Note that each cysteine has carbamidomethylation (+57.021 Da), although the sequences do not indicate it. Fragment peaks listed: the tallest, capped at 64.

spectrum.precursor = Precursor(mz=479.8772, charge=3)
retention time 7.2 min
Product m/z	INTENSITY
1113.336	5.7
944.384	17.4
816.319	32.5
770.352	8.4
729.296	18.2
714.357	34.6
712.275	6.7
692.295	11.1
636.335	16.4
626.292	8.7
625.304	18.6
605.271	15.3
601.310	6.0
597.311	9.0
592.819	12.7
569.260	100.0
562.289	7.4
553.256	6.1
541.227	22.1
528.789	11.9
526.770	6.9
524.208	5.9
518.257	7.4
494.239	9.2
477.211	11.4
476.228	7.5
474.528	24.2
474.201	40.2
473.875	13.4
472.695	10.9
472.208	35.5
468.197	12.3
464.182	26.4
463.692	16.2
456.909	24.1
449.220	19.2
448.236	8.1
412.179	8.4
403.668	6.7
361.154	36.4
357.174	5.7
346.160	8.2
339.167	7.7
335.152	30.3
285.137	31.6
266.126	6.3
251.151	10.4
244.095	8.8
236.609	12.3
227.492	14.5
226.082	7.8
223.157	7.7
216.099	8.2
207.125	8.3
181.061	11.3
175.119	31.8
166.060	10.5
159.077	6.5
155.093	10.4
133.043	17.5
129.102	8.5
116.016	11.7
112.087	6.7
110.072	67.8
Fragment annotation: 110.072 is Imm-H, 112.087 is Imm-R-NH3, 133.043 is Imm-C(cam), 175.119 is y(1), 216.099 is a(2), 223.157 is int(LH-CO), 226.082 is b(2)-H2O, 236.609 is y(3)^2, 244.095 is b(2), 251.151 is int(LH), 266.126 is int(HQ), 285.137 is y(4)^2, 335.152 is y(2), 339.167 is b(3)-H2O, 346.160 is b(6)-H2O^2, 357.174 is b(3), 361.154 is y(8)^3, 463.692 is y(7)-H2O^2, 464.182 is y(7)-NH3^2, 472.208 is y(3), 472.695 is y(7)^2, 473.875 is parent-H2O^3, 474.201 is parent-NH3^3, 476.228 is b(4)-H2O, 477.211 is b(4)-NH3, 494.239 is b(4), 541.227 is y(8)^2, 569.260 is y(4), 605.271 is b(5)-NH3, 692.295 is b(6)-NH3, 712.275 is y(5)-NH3, 729.296 is y(5), 816.319 is y(6), 944.384 is y(7)
Rank 1: QDLHQSCPHCR (confidence 99%)
PTMs: only the fixed ones | Molecular formula: C56H88N22O19S2 | Calculated monoisotopic mass: 1436.6038 Da | Precursor mass error: +4.2 ppm | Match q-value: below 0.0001 | Organism: Bos taurus

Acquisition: Species: Bos taurus. Experimental condition: strain: Holstein; material: rumen epithelium. Cleavage enzyme: trypsin. MS/MS on Q Exactive HF, fragmentation by HCD.